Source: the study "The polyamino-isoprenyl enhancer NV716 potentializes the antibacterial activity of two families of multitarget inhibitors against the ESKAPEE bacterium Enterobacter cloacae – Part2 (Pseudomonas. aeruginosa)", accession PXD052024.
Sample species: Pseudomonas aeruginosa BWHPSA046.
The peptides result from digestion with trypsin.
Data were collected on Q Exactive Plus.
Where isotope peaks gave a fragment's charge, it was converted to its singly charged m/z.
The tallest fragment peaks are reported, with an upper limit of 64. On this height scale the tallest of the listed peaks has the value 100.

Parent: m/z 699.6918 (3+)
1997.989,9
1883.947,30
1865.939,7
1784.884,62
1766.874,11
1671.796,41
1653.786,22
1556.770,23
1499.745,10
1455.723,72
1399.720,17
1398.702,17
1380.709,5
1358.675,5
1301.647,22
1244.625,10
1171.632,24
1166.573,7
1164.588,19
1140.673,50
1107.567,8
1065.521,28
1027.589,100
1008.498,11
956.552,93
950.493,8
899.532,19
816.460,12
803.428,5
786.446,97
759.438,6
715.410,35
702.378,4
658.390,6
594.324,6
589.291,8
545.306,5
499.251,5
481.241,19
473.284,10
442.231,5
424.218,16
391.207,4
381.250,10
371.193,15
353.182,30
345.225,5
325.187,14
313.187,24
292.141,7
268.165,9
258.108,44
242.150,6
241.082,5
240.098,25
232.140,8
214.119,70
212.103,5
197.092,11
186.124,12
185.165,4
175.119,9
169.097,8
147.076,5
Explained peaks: y1+ at 175.119, y4+ at 589.291, y5+ at 702.378, y6+ at 803.428, y7+ at 950.493, y8+ at 1065.521, y9+ at 1164.588, y10+ at 1301.647, y11+ at 1358.675, y12+ at 1455.723, y13+ at 1556.770, y14+ at 1671.796, y15+ at 1784.884, y16+ at 1883.947, y17+ at 1997.989, b2+ at 214.119, b3+ at 313.187, y14-H2O+ at 1653.786, y15-H2O+ at 1766.874, y16-H2O+ at 1865.939, b2-NH3+ at 197.092, a2+ at 186.124, int. PGH at 292.141, int. PGHV at 391.207, int. NVID at 442.231
Peptide matches:
1. VNVIDTPGHVDFTIE(+57.02)VER (low)
2. VNVIDTPGHVDFTIEVE(+57.02)R (very low)
The peaks do not settle the modification site.